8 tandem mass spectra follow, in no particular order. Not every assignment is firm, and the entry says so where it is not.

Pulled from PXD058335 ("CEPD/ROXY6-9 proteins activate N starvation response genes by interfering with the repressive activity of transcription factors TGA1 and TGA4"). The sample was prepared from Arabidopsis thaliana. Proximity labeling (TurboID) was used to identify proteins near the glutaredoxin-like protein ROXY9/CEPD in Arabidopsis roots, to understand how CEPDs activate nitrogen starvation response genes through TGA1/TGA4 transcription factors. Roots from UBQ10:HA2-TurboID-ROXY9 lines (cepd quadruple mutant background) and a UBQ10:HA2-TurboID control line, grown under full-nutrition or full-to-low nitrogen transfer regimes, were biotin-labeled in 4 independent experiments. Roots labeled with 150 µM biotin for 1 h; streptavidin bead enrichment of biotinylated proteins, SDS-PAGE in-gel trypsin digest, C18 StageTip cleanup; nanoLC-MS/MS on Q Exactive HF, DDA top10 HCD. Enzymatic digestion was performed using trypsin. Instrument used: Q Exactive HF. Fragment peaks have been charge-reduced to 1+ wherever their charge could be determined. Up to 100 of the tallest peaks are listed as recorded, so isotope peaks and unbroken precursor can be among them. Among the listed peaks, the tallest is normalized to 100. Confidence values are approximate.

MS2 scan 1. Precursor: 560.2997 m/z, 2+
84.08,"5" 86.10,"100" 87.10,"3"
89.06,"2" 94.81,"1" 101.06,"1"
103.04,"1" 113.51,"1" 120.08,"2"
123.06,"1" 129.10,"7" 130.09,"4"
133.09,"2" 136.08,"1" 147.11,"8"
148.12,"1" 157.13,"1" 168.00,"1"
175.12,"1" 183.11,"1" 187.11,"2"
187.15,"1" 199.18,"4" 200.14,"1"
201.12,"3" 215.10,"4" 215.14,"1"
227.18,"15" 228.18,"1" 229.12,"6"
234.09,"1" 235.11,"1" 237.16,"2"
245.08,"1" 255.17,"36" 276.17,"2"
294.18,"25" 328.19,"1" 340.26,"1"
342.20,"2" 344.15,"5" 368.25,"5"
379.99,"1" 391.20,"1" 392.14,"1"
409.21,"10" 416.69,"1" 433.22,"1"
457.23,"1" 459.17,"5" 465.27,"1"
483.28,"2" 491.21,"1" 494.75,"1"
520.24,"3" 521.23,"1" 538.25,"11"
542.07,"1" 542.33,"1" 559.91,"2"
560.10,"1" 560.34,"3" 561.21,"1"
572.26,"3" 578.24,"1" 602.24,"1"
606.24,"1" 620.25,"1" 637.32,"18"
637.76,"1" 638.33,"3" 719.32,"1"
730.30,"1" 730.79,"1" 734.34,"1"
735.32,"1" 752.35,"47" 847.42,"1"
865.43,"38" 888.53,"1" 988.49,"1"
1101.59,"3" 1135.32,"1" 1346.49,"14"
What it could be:
1. [Formyl]-LILDVEDFK (75%)
Fragment assignments: 147.11 is y(1) | 294.18 is y(2) | 409.21 is y(3) | 538.25 is y(4) | 637.32 is y(5) | 752.35 is y(6) | 865.43 is y(7) | 433.22 is y(7)++ | 255.17 is b(2) | 368.25 is b(3) | 483.28 is b(4) | 129.10 is y(1)-H2O | 130.09 is y(1)-NH3 | 276.17 is y(2)-H2O | 391.20 is y(3)-H2O | 520.24 is y(4)-H2O | 734.34 is y(6)-H2O | 735.32 is y(6)-NH3 | 847.42 is y(7)-H2O | 237.16 is b(2)-H2O | 465.27 is b(4)-H2O | 227.18 is a(2) | 340.26 is a(3) | 187.11 is internal-DV-CO | 201.12 is internal-LD-CO | 215.10 is internal-DV | 229.12 is internal-LD | 245.08 is internal-ED | 328.19 is internal-LDV | 342.20 is internal-ILD | 344.15 is internal-DVE | 392.14 is internal-EDF | 459.17 is internal-DVED | 491.21 is internal-VEDF | 84.08 is immonium K-NH3 | 86.10 is immonium L/I | 120.08 is immonium F | 87.10 is immonium L/I isotope | 148.12 is y(1) isotope | 228.18 is a(2) isotope

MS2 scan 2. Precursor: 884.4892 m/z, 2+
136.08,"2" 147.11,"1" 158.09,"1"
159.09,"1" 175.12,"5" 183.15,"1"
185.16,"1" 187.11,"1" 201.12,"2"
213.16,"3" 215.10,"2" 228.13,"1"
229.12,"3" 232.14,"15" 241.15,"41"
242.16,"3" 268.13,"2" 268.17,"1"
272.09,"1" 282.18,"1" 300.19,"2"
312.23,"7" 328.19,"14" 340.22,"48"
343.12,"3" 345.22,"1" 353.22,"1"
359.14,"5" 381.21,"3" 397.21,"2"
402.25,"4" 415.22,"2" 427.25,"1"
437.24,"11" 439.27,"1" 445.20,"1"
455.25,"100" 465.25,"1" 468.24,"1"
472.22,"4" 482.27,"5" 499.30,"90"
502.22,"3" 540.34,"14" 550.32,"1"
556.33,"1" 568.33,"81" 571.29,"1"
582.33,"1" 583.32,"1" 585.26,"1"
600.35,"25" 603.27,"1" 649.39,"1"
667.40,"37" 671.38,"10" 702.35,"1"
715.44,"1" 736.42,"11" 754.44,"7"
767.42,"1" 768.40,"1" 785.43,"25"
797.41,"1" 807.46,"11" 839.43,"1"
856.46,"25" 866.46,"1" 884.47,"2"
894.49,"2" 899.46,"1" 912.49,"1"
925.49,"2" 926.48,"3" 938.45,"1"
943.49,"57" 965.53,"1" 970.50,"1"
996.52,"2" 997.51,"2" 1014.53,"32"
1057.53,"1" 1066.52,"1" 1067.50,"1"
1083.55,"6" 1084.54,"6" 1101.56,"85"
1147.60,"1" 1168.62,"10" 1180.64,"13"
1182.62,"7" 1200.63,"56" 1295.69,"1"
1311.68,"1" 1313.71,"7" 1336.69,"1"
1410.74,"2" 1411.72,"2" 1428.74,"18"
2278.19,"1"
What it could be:
1. [Formyl]-VLVDIVSASANATPGLGR (90%)
Fragment assignments: 175.12 is y(1) | 232.14 is y(2) | 345.22 is y(3) | 402.25 is y(4) | 499.30 is y(5) | 600.35 is y(6) | 671.38 is y(7) | 785.43 is y(8) | 856.46 is y(9) | 943.49 is y(10) | 1014.53 is y(11) | 1101.56 is y(12) | 1200.63 is y(13) | 1313.71 is y(14) | 1428.74 is y(15) | 241.15 is b(2) | 340.22 is b(3) | 455.25 is b(4) | 568.33 is b(5) | 667.40 is b(6) | 754.44 is b(7) | 1168.62 is b(12) | 158.09 is y(1)-NH3 | 482.27 is y(5)-NH3 | 582.33 is y(6)-H2O | 583.32 is y(6)-NH3 | 767.42 is y(8)-H2O | 768.40 is y(8)-NH3 | 839.43 is y(9)-NH3 | 925.49 is y(10)-H2O | 926.48 is y(10)-NH3 | 996.52 is y(11)-H2O | 997.51 is y(11)-NH3 | 1083.55 is y(12)-H2O | 1084.54 is y(12)-NH3 | 1182.62 is y(13)-H2O | 1410.74 is y(15)-H2O | 1411.72 is y(15)-NH3 | 437.24 is b(4)-H2O | 550.32 is b(5)-H2O | 649.39 is b(6)-H2O | 736.42 is b(7)-H2O | 807.46 is b(8)-H2O | 894.49 is b(9)-H2O | 965.53 is b(10)-H2O | 213.16 is a(2) | 312.23 is a(3) | 427.25 is a(4) | 540.34 is a(5) | 187.11 is internal-VS | 201.12 is internal-DI-CO | 215.10 is internal-VD | 228.13 is internal-GLG | 229.12 is internal-DI | 268.17 is internal-PGL | 282.18 is internal-IVS-H2O | 300.19 is internal-IVS | 328.19 is internal-LVD | 415.22 is internal-DIVS | 242.16 is b(2) isotope

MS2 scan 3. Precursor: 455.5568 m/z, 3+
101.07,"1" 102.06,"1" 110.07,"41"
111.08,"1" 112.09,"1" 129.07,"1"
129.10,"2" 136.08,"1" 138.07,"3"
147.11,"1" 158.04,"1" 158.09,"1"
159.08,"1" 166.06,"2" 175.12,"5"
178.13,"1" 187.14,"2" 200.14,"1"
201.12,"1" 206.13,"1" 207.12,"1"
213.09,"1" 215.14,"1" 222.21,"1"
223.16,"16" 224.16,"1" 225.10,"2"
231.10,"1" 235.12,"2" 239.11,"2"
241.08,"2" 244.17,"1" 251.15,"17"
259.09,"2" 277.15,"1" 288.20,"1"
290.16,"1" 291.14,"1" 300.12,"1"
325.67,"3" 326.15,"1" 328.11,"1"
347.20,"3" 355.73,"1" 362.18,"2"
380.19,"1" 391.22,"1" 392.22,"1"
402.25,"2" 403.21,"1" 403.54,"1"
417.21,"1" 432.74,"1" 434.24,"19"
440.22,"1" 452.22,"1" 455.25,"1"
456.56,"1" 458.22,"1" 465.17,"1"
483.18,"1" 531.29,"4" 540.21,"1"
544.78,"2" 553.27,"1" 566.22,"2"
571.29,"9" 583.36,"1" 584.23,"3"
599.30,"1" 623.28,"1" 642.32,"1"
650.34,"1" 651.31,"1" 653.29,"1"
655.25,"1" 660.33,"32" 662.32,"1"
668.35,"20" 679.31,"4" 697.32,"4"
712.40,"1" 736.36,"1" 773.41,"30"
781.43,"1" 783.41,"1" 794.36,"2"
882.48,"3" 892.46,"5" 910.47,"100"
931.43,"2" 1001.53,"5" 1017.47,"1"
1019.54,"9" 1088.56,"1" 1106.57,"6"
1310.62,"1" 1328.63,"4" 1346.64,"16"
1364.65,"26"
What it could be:
1. [Formyl]-ETSHTLPHSATR (55%)
2. ET[Formyl]SHTLPHSATR (30%)
Fragment assignments for the leading candidate: 175.12 is y(1) | 347.20 is y(3) | 434.24 is y(4) | 571.29 is y(5) | 668.35 is y(6) | 781.43 is y(7) | 391.22 is y(7)++ | 882.48 is y(8) | 1019.54 is y(9) | 1106.57 is y(10) | 403.21 is y(11)+++ | 158.04 is b(1) | 259.09 is b(2) | 483.18 is b(4) | 584.23 is b(5) | 697.32 is b(6) | 794.36 is b(7) | 931.43 is b(8) | 158.09 is y(1)-NH3 | 417.21 is y(4)-NH3 | 277.15 is y(5)-H2O++ | 650.34 is y(6)-H2O | 325.67 is y(6)-H2O++ | 432.74 is y(8)-H2O++ | 1001.53 is y(9)-H2O | 1088.56 is y(10)-H2O | 544.78 is y(10)-H2O++ | 241.08 is b(2)-H2O | 328.11 is b(3)-H2O | 465.17 is b(4)-H2O | 566.22 is b(5)-H2O | 679.31 is b(6)-H2O | 231.10 is a(2) | 1364.65 is parent | 326.15 is internal-TSH | 102.06 is immonium E | 110.07 is immonium H | 112.09 is immonium R-NH3 | 111.08 is immonium H isotope

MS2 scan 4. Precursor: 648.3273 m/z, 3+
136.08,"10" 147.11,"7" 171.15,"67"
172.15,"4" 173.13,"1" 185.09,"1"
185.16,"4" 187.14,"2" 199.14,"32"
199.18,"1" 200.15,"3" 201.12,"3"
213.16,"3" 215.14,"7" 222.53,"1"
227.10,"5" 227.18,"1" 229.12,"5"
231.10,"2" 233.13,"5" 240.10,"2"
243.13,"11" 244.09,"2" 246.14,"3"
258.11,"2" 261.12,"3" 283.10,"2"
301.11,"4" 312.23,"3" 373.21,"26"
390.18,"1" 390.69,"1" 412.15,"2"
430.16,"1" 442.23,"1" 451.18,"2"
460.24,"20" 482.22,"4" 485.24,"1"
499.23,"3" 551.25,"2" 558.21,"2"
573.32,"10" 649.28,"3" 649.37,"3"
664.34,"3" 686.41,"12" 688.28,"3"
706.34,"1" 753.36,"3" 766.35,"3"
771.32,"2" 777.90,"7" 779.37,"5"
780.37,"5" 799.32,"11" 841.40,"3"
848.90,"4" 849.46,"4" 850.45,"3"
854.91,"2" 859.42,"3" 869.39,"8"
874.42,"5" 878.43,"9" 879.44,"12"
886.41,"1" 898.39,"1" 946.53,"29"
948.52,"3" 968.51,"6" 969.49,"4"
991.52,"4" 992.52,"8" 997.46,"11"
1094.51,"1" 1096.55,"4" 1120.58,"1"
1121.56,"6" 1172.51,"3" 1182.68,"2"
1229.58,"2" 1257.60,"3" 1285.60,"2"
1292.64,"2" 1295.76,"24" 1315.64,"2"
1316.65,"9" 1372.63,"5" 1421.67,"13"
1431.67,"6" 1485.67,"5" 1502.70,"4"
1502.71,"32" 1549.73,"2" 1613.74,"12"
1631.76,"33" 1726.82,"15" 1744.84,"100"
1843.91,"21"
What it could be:
1. VVLEADGYQPYLISPEK, carrying a sodium ion in place of a proton (+21.982 Da) at an undetermined site (90%)
Fragment assignments: 147.11 is y(1) | 373.21 is y(3) | 460.24 is y(4) | 573.32 is y(5) | 686.41 is y(6) | 946.53 is y(8) | 1431.67 is y(12) | 1502.71 is y(13) | 1631.76 is y(14) | 1744.84 is y(15) | 1843.91 is y(16) | 199.14 is b(2) | 312.23 is b(3) | 706.34 is b(7) | 869.39 is b(8) | 997.46 is b(9) | 1094.51 is b(10) | 442.23 is y(4)-H2O | 1485.67 is y(13)-NH3 | 1613.74 is y(14)-H2O | 1726.82 is y(15)-H2O | 171.15 is a(2) | 841.40 is a(8) | 173.13 is internal-IS-CO | 185.09 is internal-SP | 185.16 is internal-VL-CO | 199.18 is internal-LI-CO | 201.12 is internal-IS | 213.16 is internal-VL | 215.14 is internal-LE-CO | 227.10 is internal-PE | 227.18 is internal-LI | 233.13 is internal-PY-CO | 243.13 is internal-LE | 261.12 is internal-PY | 451.18 is internal-LEAD[Cation:Na] | 136.08 is immonium Y | 172.15 is a(2) isotope | 200.15 is b(2) isotope

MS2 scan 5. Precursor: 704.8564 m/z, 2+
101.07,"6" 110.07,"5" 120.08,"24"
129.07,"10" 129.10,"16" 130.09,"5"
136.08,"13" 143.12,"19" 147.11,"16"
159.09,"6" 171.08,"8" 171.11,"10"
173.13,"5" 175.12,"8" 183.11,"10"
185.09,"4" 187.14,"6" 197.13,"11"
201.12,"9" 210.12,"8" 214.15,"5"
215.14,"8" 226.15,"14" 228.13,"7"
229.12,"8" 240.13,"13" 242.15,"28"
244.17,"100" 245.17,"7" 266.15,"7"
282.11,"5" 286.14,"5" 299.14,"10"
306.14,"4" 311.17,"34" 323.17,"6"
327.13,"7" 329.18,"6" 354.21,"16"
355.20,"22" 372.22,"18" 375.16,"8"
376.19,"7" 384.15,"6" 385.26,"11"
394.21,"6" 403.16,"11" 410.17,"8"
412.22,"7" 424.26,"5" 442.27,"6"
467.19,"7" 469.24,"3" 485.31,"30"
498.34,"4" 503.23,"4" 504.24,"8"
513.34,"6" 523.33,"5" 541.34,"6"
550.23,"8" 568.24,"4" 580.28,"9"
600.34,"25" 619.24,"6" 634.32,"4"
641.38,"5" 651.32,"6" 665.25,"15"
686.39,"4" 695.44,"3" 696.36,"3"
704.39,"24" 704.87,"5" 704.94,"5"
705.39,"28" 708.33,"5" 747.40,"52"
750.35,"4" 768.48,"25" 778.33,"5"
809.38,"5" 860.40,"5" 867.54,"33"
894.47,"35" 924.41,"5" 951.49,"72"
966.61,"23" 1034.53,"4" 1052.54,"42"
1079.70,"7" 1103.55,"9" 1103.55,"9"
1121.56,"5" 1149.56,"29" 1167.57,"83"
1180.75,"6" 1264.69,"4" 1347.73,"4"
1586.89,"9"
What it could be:
1. AGIS[Formyl]TGFFDLQPK (85%)
Fragment assignments: 147.11 is y(1) | 244.17 is y(2) | 372.22 is y(3) | 485.31 is y(4) | 600.34 is y(5) | 747.40 is y(6) | 894.47 is y(7) | 951.49 is y(8) | 1052.54 is y(9) | 1167.57 is y(10) | 129.07 is b(2) | 242.15 is b(3) | 809.38 is b(8) | 924.41 is b(9) | 129.10 is y(1)-H2O | 130.09 is y(1)-NH3 | 226.15 is y(2)-H2O | 354.21 is y(3)-H2O | 355.20 is y(3)-NH3 | 1034.53 is y(9)-H2O | 1149.56 is y(10)-H2O | 101.07 is a(2) | 214.15 is a(3) | 143.12 is internal-GI-CO | 171.11 is internal-GI | 201.12 is internal-IS[Formyl]-CO | 229.12 is internal-IS[Formyl] | 286.14 is internal-GIS[Formyl] | 306.14 is internal-TGF | 376.19 is internal-FDL | 410.17 is internal-FFD | 467.19 is internal-GFFD | 504.24 is internal-FDLQ | 120.08 is immonium F | 245.17 is y(2) isotope

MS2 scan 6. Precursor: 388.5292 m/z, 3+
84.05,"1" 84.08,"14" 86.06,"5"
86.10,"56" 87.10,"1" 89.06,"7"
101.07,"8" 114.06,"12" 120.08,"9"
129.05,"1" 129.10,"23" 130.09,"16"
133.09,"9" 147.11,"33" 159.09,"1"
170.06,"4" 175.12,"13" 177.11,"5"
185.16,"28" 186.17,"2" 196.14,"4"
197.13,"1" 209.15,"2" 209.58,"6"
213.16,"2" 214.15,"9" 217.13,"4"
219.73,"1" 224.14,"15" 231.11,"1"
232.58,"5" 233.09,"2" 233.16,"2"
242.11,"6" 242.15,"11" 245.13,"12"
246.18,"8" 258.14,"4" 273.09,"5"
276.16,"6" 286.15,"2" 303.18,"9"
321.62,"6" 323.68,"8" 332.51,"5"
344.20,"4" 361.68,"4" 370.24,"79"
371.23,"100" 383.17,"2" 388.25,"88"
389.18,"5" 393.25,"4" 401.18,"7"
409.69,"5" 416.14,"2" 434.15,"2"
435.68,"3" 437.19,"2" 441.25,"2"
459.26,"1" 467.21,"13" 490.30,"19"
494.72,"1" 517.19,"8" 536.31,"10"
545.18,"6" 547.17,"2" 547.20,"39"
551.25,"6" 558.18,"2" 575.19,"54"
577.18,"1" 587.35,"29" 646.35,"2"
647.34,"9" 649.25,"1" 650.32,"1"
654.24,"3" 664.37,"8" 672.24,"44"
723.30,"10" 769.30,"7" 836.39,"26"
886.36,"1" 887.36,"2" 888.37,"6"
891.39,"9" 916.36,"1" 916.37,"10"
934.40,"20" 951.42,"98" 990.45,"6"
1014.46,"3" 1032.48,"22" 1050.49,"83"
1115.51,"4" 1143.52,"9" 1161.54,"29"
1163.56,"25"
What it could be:
1. LVDLPGLDQR with a calcium ion in place of two protons (+37.947 Da) (unlocalised) (90%)
Fragment assignments: 175.12 is y(1) | 303.18 is y(2) | 723.30 is y(6) | 836.39 is y(7) | 951.42 is y(8) | 1050.49 is y(9) | 213.16 is b(2) | 286.15 is y(2)-NH3 | 409.69 is y(7)-H2O++ | 934.40 is y(8)-NH3 | 467.21 is y(8)-H2O++ | 1032.48 is y(9)-H2O | 185.16 is a(2) | 1163.56 is parent | 84.05 is immonium Q-NH3 | 86.10 is immonium L/I | 101.07 is immonium Q | 87.10 is immonium L/I isotope | 186.17 is a(2) isotope

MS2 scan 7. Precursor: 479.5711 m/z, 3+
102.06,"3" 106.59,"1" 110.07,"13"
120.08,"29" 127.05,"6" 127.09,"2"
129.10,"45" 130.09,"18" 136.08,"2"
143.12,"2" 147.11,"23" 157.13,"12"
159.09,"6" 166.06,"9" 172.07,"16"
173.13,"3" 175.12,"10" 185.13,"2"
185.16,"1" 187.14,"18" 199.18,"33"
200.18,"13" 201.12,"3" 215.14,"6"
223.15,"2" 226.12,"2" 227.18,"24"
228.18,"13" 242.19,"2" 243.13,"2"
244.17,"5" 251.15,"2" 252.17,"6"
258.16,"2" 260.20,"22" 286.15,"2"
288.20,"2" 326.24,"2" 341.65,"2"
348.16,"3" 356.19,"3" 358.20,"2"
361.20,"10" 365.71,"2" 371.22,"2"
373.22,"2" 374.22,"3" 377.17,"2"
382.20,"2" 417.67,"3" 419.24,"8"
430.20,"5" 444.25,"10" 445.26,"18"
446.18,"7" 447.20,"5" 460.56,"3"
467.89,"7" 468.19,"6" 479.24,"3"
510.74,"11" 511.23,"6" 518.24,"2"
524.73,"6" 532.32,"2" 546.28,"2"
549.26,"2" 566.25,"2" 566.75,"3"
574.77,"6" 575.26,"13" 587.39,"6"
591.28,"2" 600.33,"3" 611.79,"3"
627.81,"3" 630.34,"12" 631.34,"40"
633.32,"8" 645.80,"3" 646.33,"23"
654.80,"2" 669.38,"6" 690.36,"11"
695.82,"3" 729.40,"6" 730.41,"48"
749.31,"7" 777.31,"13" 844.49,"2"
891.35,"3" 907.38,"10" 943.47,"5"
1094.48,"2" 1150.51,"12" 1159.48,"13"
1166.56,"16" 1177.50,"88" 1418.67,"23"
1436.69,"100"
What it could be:
1. GNVLEPEGTIEIK and a potassium ion in place of a proton (+37.956 Da), position not fixed by the fragments (90%)
Fragment assignments: 147.11 is y(1) | 260.20 is y(2) | 1166.56 is y(10) | 633.32 is y(11)++ | 690.36 is y(12)++ | 460.56 is y(12)+++ | 172.07 is b(2) | 777.31 is b(7) | 1177.50 is b(11) | 129.10 is y(1)-H2O | 130.09 is y(1)-NH3 | 242.19 is y(2)-H2O | 371.22 is y(3)-H2O | 518.24 is y(9)-H2O++ | 574.77 is y(10)-H2O++ | 575.26 is y(10)-NH3++ | 1159.48 is b(11)-H2O | 1436.69 is parent | 102.06 is immonium E

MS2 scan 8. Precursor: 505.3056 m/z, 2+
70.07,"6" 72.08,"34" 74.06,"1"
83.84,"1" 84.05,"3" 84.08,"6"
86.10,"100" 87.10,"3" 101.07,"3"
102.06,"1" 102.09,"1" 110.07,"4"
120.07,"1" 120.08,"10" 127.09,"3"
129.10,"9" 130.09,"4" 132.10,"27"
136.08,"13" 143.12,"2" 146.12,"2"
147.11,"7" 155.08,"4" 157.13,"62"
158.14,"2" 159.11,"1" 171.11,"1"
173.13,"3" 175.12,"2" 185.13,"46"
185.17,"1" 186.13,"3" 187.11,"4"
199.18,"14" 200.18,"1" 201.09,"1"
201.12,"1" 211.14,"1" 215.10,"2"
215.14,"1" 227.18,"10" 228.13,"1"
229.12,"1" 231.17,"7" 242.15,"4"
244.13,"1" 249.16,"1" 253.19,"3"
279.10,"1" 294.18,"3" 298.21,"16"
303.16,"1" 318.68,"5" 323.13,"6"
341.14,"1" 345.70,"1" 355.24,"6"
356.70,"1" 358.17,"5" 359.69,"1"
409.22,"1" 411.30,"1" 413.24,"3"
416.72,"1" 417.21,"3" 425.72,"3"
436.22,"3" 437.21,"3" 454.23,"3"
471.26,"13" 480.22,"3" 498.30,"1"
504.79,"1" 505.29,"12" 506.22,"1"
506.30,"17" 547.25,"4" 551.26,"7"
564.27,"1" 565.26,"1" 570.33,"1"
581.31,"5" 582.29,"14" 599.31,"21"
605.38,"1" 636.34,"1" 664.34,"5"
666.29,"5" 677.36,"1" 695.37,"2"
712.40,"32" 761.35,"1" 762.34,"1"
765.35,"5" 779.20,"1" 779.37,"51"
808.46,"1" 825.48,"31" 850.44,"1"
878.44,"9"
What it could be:
1. AIILQID[Dehydrated]NK (90%)
Fragment assignments: 147.11 is y(1) | 358.17 is y(3) | 471.26 is y(4) | 599.31 is y(5) | 712.40 is y(6) | 356.70 is y(6)++ | 825.48 is y(7) | 413.24 is y(7)++ | 185.13 is b(2) | 298.21 is b(3) | 411.30 is b(4) | 129.10 is y(1)-H2O | 130.09 is y(1)-NH3 | 244.13 is y(2)-NH3 | 341.14 is y(3)-NH3 | 454.23 is y(4)-NH3 | 581.31 is y(5)-H2O | 582.29 is y(5)-NH3 | 695.37 is y(6)-NH3 | 808.46 is y(7)-NH3 | 157.13 is a(2) | 199.18 is internal-II-CO | 227.18 is internal-II | 242.15 is internal-LQ | 355.24 is internal-ILQ | 84.05 is immonium Q-NH3 | 84.08 is immonium K-NH3 | 86.10 is immonium L/I | 101.07 is immonium Q | 87.10 is immonium L/I isotope | 158.14 is a(2) isotope | 186.13 is b(2) isotope | 200.18 is internal-II-CO isotope